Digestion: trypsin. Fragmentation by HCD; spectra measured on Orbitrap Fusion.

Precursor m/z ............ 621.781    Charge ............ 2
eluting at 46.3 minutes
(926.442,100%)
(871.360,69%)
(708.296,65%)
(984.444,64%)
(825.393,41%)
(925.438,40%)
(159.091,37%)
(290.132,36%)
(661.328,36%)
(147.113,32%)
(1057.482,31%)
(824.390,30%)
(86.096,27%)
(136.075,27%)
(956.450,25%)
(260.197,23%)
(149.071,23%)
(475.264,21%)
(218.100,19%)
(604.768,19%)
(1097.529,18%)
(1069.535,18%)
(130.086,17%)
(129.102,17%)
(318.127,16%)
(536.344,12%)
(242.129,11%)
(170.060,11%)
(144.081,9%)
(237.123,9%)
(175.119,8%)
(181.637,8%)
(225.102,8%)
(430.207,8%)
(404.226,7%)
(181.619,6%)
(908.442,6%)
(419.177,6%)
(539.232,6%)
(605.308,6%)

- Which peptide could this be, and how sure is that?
  WMTYGEAGTAR
Match probability: 99%
Other candidates: none

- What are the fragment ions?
  175.119 is y1, 404.226 is y4, 475.264 is y5, 661.328 is y7, 824.390 is y8, 925.438 is y9, 318.127 is b2, 419.177 is b3, 290.132 is a2, 136.075 is Imm-Y, 159.091 is Imm-W

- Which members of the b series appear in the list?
  b2 and b3.